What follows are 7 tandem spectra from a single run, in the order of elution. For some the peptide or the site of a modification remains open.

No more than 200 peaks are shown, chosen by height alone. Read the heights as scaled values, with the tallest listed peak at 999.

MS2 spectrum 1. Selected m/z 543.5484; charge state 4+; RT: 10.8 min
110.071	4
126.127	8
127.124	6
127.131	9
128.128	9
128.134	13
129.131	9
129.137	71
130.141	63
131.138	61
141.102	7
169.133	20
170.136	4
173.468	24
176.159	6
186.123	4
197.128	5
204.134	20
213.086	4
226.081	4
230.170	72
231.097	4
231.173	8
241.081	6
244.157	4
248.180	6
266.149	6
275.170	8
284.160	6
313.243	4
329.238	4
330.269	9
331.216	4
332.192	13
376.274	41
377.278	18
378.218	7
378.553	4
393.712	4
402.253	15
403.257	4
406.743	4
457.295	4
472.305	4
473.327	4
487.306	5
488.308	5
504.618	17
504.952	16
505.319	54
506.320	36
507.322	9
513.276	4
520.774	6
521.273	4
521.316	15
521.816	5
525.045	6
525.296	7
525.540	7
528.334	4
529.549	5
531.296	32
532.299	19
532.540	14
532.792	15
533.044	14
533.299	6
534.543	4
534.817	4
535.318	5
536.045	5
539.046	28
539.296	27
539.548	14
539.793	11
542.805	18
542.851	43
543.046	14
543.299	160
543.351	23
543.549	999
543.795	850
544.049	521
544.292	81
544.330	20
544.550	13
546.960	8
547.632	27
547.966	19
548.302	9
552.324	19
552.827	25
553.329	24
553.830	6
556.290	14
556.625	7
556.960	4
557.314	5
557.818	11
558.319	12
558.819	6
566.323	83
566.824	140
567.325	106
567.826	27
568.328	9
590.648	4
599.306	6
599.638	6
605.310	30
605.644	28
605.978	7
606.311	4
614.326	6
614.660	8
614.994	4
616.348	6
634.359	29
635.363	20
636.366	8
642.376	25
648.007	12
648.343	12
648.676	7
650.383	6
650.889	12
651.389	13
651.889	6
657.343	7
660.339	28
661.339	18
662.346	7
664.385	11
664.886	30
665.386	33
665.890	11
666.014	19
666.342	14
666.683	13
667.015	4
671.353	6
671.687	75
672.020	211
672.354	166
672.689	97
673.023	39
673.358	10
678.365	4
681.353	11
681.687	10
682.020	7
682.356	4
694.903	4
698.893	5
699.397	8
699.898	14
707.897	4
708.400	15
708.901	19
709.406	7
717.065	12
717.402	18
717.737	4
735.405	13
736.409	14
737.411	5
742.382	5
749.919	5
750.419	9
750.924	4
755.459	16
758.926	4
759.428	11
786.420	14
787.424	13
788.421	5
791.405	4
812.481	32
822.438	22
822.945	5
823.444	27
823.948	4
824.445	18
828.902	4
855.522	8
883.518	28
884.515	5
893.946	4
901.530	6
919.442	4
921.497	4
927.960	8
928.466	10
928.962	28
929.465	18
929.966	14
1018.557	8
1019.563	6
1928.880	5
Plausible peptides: unassigned

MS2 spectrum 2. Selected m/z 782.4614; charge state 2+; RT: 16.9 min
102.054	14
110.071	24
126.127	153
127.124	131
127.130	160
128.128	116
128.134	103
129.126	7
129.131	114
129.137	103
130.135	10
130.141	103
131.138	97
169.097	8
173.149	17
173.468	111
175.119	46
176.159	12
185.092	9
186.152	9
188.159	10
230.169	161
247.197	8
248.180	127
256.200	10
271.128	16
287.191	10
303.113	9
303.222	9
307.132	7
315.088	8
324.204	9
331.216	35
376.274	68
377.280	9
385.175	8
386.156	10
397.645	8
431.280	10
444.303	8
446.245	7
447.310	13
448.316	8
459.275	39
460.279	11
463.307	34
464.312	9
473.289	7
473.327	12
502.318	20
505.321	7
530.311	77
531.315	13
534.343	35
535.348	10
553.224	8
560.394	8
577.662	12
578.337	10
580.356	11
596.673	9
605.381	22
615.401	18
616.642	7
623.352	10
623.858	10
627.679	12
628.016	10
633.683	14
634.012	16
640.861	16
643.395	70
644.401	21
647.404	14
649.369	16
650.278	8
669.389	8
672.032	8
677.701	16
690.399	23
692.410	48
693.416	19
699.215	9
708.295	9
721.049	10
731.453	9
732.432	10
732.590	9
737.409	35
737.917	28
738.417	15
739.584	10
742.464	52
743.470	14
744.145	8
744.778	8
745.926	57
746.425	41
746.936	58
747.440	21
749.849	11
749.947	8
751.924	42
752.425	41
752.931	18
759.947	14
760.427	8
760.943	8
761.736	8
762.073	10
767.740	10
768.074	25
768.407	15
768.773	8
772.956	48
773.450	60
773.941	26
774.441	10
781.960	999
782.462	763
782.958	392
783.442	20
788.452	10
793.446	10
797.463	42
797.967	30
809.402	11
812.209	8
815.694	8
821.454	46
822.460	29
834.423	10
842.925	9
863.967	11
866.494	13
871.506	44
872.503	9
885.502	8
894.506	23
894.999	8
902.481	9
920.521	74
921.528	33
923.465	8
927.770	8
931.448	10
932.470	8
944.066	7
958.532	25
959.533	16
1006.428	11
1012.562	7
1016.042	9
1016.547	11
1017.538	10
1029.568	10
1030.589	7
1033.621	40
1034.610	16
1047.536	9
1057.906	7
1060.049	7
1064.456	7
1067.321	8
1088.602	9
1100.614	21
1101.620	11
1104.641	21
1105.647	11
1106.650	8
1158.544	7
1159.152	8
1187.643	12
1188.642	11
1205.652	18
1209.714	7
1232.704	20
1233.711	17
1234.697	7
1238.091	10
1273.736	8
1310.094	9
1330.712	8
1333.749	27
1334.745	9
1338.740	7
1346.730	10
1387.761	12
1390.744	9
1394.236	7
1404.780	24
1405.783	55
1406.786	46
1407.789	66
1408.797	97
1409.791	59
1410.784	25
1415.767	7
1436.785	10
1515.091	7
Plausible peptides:
* (+229.16)-TQAIVESAASK(+229.16) isolated at M+1 - very high
Mods: a TMT 6/10/11-plex tag on the N-terminus and a TMT 6/10/11-plex tag on K11
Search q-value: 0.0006
Annotation: 102.054 is imm E; 126.127 is tag reporter; 127.124 is tag reporter; 127.130 is tag reporter; 128.128 is tag reporter; 128.134 is tag reporter; 129.126 is tag reporter; 129.131 is tag reporter; 129.137 is tag reporter; 130.135 is tag reporter; 130.141 is tag reporter; 131.138 is tag reporter; 230.169 is intact tag; 303.222 is a1; 331.216 is b1; 376.274 is y1; 377.280 is y1 M+1; 431.280 is a2; 459.275 is b2; 460.279 is b2 M+1; 463.307 is y2; 464.312 is y2 M+1; 502.318 is a3; 530.311 is b3; 531.315 is b3 M+1; 534.343 is y3; 535.348 is y3 M+1; 605.381 is y4; 615.401 is a4; 643.395 is b4; 644.401 is b4 M+1; 692.410 is y5; 693.416 is y5 M+1; 742.464 is b5; 743.470 is b5 M+1; 772.956 is precursor-H2O 2+; 773.450 is precursor-NH3 2+; 781.960 is precursor 2+; 782.462 is precursor 2+ M+1; 782.958 is precursor 2+ M+2; 821.454 is y6; 822.460 is y6 M+1; 871.506 is b6; 872.503 is b6 M+1; 920.521 is y7; 921.528 is y7 M+1; 958.532 is b7; 959.533 is b7 M+1; 1029.568 is b8; 1100.614 is b9; 1101.620 is b9 M+1; 1104.641 is y9; 1105.647 is y9 M+1; 1106.650 is y9 M+2; 1187.643 is b10; 1188.642 is b10 M+1; 1232.704 is y10; 1233.711 is y10 M+1

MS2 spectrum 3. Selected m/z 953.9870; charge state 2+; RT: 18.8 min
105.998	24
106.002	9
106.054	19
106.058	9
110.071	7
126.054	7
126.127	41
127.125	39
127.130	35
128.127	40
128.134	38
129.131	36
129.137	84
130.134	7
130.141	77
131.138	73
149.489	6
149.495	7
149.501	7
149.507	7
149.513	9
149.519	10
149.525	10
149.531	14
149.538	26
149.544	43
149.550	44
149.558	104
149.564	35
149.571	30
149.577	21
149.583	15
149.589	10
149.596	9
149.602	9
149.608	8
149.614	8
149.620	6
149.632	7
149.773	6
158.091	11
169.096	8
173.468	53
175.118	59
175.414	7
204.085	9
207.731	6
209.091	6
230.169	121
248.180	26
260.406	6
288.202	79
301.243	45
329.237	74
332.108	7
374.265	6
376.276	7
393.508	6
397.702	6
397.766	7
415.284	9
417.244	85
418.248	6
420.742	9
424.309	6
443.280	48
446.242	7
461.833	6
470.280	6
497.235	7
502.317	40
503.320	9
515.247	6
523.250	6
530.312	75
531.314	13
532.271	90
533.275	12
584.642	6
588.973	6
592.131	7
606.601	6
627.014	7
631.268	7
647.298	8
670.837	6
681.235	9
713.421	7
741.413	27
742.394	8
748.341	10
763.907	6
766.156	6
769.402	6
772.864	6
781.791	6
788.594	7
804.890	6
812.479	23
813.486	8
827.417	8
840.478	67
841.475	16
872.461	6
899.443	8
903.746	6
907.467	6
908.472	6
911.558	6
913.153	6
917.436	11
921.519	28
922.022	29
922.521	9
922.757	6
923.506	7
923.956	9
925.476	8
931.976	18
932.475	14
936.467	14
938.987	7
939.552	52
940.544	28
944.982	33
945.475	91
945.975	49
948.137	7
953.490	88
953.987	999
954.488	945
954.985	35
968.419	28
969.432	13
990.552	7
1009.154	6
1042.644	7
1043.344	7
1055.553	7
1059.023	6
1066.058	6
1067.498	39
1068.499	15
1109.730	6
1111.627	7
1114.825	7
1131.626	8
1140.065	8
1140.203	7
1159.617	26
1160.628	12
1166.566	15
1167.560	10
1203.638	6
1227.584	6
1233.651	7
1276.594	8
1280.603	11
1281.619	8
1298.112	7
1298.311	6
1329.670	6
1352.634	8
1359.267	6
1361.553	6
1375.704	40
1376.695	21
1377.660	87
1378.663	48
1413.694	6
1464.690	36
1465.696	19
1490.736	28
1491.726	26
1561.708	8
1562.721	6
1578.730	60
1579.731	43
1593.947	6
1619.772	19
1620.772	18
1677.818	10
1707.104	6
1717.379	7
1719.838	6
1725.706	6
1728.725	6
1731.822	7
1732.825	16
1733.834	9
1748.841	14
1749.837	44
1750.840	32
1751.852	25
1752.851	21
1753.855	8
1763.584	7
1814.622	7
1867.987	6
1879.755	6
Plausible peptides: no peptide assigned

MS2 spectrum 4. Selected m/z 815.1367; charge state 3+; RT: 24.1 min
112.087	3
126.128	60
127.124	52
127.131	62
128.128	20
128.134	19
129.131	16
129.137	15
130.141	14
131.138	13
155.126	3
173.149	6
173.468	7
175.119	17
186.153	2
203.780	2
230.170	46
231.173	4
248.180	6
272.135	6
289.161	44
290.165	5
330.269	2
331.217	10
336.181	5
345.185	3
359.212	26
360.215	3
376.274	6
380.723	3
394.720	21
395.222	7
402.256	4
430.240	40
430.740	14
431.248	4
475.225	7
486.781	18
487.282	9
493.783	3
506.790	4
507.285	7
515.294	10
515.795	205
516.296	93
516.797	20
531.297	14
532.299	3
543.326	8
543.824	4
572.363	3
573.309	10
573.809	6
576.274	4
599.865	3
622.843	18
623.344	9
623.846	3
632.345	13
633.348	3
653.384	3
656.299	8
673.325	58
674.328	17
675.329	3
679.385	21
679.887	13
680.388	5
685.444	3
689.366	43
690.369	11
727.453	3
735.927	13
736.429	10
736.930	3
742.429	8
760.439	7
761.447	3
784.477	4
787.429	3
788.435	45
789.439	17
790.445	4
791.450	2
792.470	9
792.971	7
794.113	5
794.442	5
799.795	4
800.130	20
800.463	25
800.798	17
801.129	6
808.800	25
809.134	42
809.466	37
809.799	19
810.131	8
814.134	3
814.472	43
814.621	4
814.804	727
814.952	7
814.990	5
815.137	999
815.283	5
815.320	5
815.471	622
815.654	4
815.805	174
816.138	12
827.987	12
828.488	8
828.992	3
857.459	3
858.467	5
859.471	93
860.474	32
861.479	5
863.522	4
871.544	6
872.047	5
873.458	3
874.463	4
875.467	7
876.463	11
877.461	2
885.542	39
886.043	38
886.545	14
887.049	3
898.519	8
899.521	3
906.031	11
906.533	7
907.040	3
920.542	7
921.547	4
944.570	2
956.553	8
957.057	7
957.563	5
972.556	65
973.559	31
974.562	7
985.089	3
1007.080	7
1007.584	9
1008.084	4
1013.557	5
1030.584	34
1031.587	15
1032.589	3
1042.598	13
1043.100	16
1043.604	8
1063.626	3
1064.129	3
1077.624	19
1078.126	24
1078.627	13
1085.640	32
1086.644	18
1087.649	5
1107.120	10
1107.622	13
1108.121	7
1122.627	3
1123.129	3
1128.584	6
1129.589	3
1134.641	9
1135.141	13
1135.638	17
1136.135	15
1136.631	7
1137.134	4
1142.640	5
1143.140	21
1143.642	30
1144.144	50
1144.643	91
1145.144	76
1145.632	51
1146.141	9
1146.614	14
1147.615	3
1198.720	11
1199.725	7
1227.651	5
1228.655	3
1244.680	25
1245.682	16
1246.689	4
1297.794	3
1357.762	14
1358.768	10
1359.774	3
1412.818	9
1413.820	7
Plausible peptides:
* (+229.16)-EATTGVALIIVDK(+229.16)PTGENR isolated at M+1 - very high
Mods: a TMT 6/10/11-plex tag on the N-terminus and a TMT 6/10/11-plex tag on K13
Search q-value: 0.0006
Annotation: 112.087 is imm R-NH3; 126.128 is tag reporter; 127.124 is tag reporter; 127.131 is tag reporter; 128.128 is tag reporter; 128.134 is tag reporter; 129.131 is tag reporter; 129.137 is tag reporter; 130.141 is tag reporter; 131.138 is tag reporter; 175.119 is y1; 230.170 is intact tag; 231.173 is intact tag M+1; 272.135 is y2-NH3; 289.161 is y2; 290.165 is y2 M+1; 331.217 is a1; 359.212 is b1; 360.215 is b1 M+1; 402.256 is a2; 475.225 is y4; 506.790 is y7-H2O 2+; 507.285 is y7-NH3 2+; 515.795 is y7 2+; 516.296 is y7 2+ M+1; 516.797 is y7 2+ M+2; 531.297 is b3; 532.299 is b3 M+1; 572.363 is internal VDK(+229.16); 573.309 is y8 2+; 573.809 is y8 2+ M+1; 576.274 is y5; 622.843 is y9 2+; 623.344 is y9 2+ M+1; 623.846 is y9 2+ M+2; 632.345 is b4; 633.348 is b4 M+1; 656.299 is y6-NH3; 673.325 is y6; 674.328 is y6 M+1; 675.329 is y6 M+2; 679.385 is y10 2+; 679.887 is y10 2+ M+1; 680.388 is y10 2+ M+2; 685.444 is internal IVDK(+229.16); 689.366 is b5; 690.369 is b5 M+1; 735.927 is y11 2+; 736.429 is y11 2+ M+1; 736.930 is y11 2+ M+2; 760.439 is a6; 761.447 is a6 M+1; 788.435 is b6; 789.439 is b6 M+1; 790.445 is b6 M+2; 791.450 is b6 M+3; 792.470 is y12 2+; 792.971 is y12 2+ M+1; 808.800 is precursor-H2O 3+; 809.134 is precursor-NH3 3+; 809.466 is precursor-NH3 3+ M+1; 809.799 is precursor-NH3 3+ M+2; 810.131 is precursor-NH3 3+ M+3; 814.804 is precursor 3+; 815.137 is precursor 3+ M+1; 815.471 is precursor 3+ M+2; 815.805 is precursor 3+ M+3; 827.987 is y13 2+; 828.488 is y13 2+ M+1; 828.992 is y13 2+ M+2; 859.471 is b7; 860.474 is b7 M+1; 861.479 is b7 M+2; 885.542 is b13 2+; 886.043 is b13 2+ M+1; 886.545 is b13 2+ M+2; 887.049 is b13 2+ M+3; 906.031 is y15 2+; 906.533 is y15 2+ M+1; 907.040 is y15 2+ M+2; 956.553 is y16 2+; 957.057 is y16 2+ M+1; 957.563 is y16 2+ M+2; 972.556 is b8; 973.559 is b8 M+1; 974.562 is b8 M+2; 1007.080 is y17 2+; 1007.584 is y17 2+ M+1; 1008.084 is y17 2+ M+2; 1013.557 is y7-NH3; 1030.584 is y7; 1031.587 is y7 M+1; 1032.589 is y7 M+2; 1042.598 is y18 2+; 1043.100 is y18 2+ M+1; 1043.604 is y18 2+ M+2; 1077.624 is b17 2+; 1078.126 is b17 2+ M+1; 1078.627 is b17 2+ M+2; 1085.640 is b9; 1086.644 is b9 M+1; 1087.649 is b9 M+2; 1128.584 is y8-NH3; 1129.589 is y8-NH3 M+1; 1134.641 is b18 2+; 1135.141 is b18 2+ M+1; 1135.638 is b18 2+ M+2; 1136.135 is b18 2+ M+3; 1198.720 is b10; 1199.725 is b10 M+1; 1227.651 is y9-NH3; 1228.655 is y9-NH3 M+1; 1244.680 is y9; 1245.682 is y9 M+1; 1246.689 is y9 M+2; 1297.794 is b11; 1357.762 is y10; 1358.768 is y10 M+1; 1359.774 is y10 M+2; 1412.818 is b12; 1413.820 is b12 M+1

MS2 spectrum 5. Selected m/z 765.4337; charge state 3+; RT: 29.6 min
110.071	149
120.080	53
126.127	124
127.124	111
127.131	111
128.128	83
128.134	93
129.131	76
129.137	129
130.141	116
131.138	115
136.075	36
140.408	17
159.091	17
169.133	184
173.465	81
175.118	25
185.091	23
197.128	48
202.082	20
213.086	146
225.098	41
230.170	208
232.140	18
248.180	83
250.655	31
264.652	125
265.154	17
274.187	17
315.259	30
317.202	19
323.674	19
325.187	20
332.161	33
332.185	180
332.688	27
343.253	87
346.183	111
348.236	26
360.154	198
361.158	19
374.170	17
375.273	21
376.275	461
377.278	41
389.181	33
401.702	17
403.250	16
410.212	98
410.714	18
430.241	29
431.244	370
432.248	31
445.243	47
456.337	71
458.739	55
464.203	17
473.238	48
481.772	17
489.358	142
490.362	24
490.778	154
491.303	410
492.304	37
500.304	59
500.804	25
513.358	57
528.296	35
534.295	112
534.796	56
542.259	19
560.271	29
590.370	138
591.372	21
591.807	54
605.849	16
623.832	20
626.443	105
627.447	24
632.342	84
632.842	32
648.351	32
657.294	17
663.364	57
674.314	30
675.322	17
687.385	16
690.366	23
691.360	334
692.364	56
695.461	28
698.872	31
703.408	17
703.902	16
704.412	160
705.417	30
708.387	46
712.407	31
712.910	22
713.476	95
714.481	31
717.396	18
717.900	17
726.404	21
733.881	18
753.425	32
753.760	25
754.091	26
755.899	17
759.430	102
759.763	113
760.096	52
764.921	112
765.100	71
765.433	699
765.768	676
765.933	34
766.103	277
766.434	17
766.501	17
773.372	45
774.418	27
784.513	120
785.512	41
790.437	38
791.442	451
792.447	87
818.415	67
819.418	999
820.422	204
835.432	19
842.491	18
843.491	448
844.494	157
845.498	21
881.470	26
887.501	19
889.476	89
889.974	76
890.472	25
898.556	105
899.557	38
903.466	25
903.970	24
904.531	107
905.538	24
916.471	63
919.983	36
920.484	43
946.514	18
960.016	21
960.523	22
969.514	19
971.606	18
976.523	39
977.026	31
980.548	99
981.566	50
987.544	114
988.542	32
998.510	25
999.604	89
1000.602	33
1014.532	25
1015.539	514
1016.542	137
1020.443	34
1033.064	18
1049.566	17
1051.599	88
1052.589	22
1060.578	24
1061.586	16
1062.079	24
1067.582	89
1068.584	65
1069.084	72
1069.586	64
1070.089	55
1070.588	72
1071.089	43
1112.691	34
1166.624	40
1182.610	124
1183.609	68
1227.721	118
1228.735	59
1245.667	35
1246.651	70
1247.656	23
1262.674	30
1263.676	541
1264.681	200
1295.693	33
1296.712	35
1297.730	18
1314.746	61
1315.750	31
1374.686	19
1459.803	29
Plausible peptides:
* (+229.16)-LIGLSANTLDSHE(-18.01)GWIK(+229.16) - high
Mods: a TMT 6/10/11-plex tag on the N-terminus, dehydration on E13 and a TMT 6/10/11-plex tag on K17
Annotation: 110.071 is imm H; 126.127 is tag reporter; 127.124 is tag reporter; 127.131 is tag reporter; 128.128 is tag reporter; 128.134 is tag reporter; 129.131 is tag reporter; 129.137 is tag reporter; 130.141 is tag reporter; 131.138 is tag reporter; 159.091 is imm W; 230.170 is intact tag; 315.259 is a1; 343.253 is b1; 374.170 is internal SANT; 376.275 is y1; 377.278 is y1 M+1; 456.337 is b2; 481.772 is y6-H2O 2+; 489.358 is y2; 490.362 is y2 M+1; 490.778 is y6 2+; 513.358 is b3; 534.295 is y7 2+; 534.796 is y7 2+ M+1; 591.807 is y8 2+; 626.443 is b4; 627.447 is b4 M+1; 648.351 is y9 2+; 690.366 is y10-NH3 2+; 695.461 is b5-H2O; 698.872 is y10 2+; 713.476 is b5; 714.481 is b5 M+1; 717.396 is b12-H2O 2+; 717.900 is b12-H2O 2+ M+1; 726.404 is b12 2+; 755.899 is y11 2+; 759.430 is precursor-H2O 3+; 759.763 is precursor-H2O 3+ M+1; 760.096 is precursor-H2O 3+ M+2; 765.433 is precursor 3+; 765.768 is precursor 3+ M+1; 766.103 is precursor 3+ M+2; 766.434 is precursor 3+ M+3; 784.513 is b6; 785.512 is b6 M+1; 843.491 is y5; 844.494 is y5 M+1; 845.498 is y5 M+2; 898.556 is b7; 899.557 is b7 M+1; 903.466 is b15 2+; 903.970 is b15 2+ M+1; 919.983 is y15 2+; 920.484 is y15 2+ M+1; 960.016 is b16 2+; 960.523 is b16 2+ M+1; 971.606 is a8; 976.523 is y16 2+; 977.026 is y16 2+ M+1; 980.548 is y6; 999.604 is b8; 1000.602 is b8 M+1; 1049.566 is y7-H2O; 1067.582 is y7; 1068.584 is y7 M+1; 1069.586 is y7 M+2; 1070.588 is y7 M+3; 1112.691 is b9; 1182.610 is y8; 1183.609 is y8 M+1; 1227.721 is b10; 1228.735 is b10 M+1; 1295.693 is y9; 1314.746 is b11; 1315.750 is b11 M+1

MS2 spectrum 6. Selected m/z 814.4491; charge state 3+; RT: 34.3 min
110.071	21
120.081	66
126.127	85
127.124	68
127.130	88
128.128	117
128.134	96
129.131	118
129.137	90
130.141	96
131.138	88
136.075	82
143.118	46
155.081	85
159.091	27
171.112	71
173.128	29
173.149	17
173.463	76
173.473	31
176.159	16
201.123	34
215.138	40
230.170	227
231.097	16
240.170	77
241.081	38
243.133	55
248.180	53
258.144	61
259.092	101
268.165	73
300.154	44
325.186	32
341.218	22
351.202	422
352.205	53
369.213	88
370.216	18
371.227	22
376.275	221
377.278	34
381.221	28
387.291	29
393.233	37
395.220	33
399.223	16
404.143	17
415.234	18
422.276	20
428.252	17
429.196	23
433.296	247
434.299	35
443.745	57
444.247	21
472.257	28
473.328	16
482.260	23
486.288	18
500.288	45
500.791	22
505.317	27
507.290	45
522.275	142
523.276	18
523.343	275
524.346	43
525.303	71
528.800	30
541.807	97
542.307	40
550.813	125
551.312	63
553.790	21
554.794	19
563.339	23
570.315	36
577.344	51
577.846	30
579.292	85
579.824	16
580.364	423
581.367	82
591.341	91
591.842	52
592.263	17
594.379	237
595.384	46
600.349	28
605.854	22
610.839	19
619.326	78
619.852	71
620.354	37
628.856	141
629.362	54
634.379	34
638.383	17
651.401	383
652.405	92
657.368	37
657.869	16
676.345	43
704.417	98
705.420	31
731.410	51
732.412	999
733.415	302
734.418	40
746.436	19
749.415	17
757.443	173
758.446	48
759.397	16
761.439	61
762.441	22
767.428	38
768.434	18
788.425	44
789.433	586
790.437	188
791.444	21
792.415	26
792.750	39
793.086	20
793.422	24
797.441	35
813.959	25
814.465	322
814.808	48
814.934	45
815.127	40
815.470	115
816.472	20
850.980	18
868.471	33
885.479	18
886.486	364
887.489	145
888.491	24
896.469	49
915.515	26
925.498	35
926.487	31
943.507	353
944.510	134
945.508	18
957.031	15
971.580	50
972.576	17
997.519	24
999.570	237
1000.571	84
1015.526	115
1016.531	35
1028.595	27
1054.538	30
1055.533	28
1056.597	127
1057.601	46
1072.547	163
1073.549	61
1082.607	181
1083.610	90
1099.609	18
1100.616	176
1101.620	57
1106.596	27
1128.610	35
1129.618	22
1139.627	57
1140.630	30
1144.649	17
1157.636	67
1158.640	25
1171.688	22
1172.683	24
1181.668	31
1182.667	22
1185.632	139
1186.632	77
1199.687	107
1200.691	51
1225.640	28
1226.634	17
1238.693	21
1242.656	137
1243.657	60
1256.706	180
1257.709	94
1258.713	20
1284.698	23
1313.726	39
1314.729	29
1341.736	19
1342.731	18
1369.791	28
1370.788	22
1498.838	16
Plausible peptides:
* (+229.16)-YEPLPGLTVGLEE(+57.02)YAFK(+229.16) - moderate
Annotation: 120.081 is imm F; 126.127 is tag reporter; 127.124 is tag reporter; 127.130 is tag reporter; 128.128 is tag reporter; 128.134 is tag reporter; 129.131 is tag reporter; 129.137 is tag reporter; 130.141 is tag reporter; 131.138 is tag reporter; 136.075 is imm Y; 143.118 is internal GL-CO; 155.081 is internal PG; 171.112 is internal GL; 173.128 is internal TV-CO; 201.123 is internal TV; 215.138 is internal LT; 230.170 is intact tag; 243.133 is internal LE; 258.144 is internal TVG; 268.165 is internal LPG; 300.154 is internal GLE; 369.213 is internal PGLT; 370.216 is internal PGLT M+1; 371.227 is internal GLTV; 376.275 is y1; 377.278 is y1 M+1; 393.233 is b1; 399.223 is internal VGLE; 429.196 is internal LEE(+57.02); 472.257 is y5 2+; 522.275 is b2; 523.276 is b2 M+1; 523.343 is y2; 524.346 is y2 M+1; 525.303 is internal PGLTVG; 592.263 is internal LEE(+57.02)Y; 594.379 is y3; 595.384 is y3 M+1; 619.326 is b3; 704.417 is a4; 705.420 is a4 M+1; 732.412 is b4; 733.415 is b4 M+1; 734.418 is b4 M+2; 757.443 is y4; 758.446 is y4 M+1; 868.471 is b6-H2O; 886.486 is b6; 887.489 is b6 M+1; 888.491 is b6 M+2; 925.498 is y5-H2O; 926.487 is y5-NH3; 943.507 is y5; 944.510 is y5 M+1; 945.508 is y5 M+2; 971.580 is a7; 972.576 is a7 M+1; 999.570 is b7; 1000.571 is b7 M+1; 1054.538 is y6-H2O; 1055.533 is y6-H2O M+1; 1072.547 is y6; 1073.549 is y6 M+1; 1082.607 is b8-H2O; 1083.610 is b8-H2O M+1; 1100.616 is b8; 1101.620 is b8 M+1; 1171.688 is a9; 1172.683 is a9 M+1; 1181.668 is b9-H2O; 1182.667 is b9-H2O M+1; 1185.632 is y7; 1186.632 is y7 M+1; 1199.687 is b9; 1200.691 is b9 M+1; 1238.693 is b10-H2O; 1242.656 is y8; 1243.657 is y8 M+1; 1256.706 is b10; 1257.709 is b10 M+1; 1258.713 is b10 M+2; 1369.791 is b11; 1370.788 is b11 M+1; 1498.838 is b12

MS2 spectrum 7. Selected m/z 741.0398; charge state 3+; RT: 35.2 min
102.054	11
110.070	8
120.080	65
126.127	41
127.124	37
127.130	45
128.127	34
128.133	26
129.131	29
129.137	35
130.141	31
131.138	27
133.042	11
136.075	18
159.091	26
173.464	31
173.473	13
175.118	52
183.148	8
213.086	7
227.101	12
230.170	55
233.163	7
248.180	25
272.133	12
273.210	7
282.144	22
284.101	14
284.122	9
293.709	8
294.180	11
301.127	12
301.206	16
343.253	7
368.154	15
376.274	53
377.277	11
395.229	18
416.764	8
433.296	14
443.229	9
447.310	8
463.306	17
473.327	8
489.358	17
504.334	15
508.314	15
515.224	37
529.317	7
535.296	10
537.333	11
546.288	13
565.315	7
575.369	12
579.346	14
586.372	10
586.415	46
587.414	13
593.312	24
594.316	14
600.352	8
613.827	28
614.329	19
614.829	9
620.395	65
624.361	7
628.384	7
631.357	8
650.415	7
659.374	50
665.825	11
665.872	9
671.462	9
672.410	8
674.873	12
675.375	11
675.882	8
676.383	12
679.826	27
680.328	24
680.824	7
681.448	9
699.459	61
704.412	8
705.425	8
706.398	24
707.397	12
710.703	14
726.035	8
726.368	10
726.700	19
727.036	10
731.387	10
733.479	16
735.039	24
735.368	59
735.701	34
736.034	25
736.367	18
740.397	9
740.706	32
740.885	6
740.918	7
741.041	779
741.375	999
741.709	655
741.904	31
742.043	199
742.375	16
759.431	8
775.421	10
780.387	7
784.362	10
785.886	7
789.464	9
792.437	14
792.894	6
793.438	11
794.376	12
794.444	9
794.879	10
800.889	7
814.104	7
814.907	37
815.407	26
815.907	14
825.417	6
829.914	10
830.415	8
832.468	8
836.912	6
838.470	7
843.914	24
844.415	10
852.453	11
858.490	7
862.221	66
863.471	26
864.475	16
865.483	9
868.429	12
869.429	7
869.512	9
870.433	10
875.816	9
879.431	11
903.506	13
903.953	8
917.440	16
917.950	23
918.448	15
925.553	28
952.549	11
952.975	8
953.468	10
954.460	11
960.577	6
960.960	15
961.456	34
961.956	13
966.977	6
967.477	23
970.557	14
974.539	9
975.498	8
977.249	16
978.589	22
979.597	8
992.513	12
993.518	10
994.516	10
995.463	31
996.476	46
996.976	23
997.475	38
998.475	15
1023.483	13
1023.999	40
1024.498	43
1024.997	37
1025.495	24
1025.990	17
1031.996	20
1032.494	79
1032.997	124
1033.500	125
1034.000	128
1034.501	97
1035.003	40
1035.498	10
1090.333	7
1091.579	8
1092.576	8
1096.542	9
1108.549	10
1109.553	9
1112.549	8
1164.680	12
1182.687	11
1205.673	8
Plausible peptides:
* (+229.16)-AYELC(+57.02)ELVEAGTVFVNR + a sodium ion in place of a proton (+21.982 Da) (site open) - high
Annotation: 102.054 is imm E; 120.080 is imm F; 126.127 is tag reporter; 127.124 is tag reporter; 127.130 is tag reporter; 128.127 is tag reporter; 128.133 is tag reporter; 129.131 is tag reporter; 129.137 is tag reporter; 130.141 is tag reporter; 131.138 is tag reporter; 133.042 is imm C(cam); 136.075 is imm Y; 175.118 is y1; 230.170 is intact tag; 272.133 is y2-NH3; 273.210 is a1; 301.206 is b1; 535.296 is y4; 565.315 is a3; 593.312 is b3; 594.316 is b3 M+1; 613.827 is y11 2+; 614.329 is y11 2+ M+1; 614.829 is y11 2+ M+2; 706.398 is b4; 707.397 is b4 M+1; 735.039 is precursor-H2O 3+; 735.368 is precursor-NH3 3+; 735.701 is precursor-NH3 3+ M+1; 736.034 is precursor-NH3 3+ M+2; 736.367 is precursor-NH3 3+ M+3; 741.041 is precursor 3+; 741.375 is precursor 3+ M+1; 741.709 is precursor 3+ M+2; 742.043 is precursor 3+ M+3; 792.437 is y7; 793.438 is y7 M+1; 794.444 is y7 M+2; 814.907 is y14 2+; 815.407 is y14 2+ M+1; 815.907 is y14 2+ M+2; 863.471 is y8; 864.475 is y8 M+1; 865.483 is y8 M+2; 870.433 is y15-H2O 2+; 879.431 is y15 2+; 960.960 is y16 2+; 967.477 is a6; 995.463 is b6; 996.476 is y9-H2O; 997.475 is y9-H2O M+1; 998.475 is y9-H2O M+2; 1096.542 is y10-NH3; 1108.549 is b7; 1109.553 is b7 M+1

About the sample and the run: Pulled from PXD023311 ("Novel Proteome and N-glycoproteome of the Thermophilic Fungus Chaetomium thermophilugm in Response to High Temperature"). This sample is of Thermochaetoides thermophila origin. Conditions of this sample: strain: CGMCC 3.17990; material: mycelium; medium: CCM medium; time: 3 days growth; temperature: 30, 50 and 55 °C mixed in one TMT set; fraction: 5. Enzymatic digestion was performed using trypsin. Fragment spectra were generated by HCD and measured on Q Exactive Plus.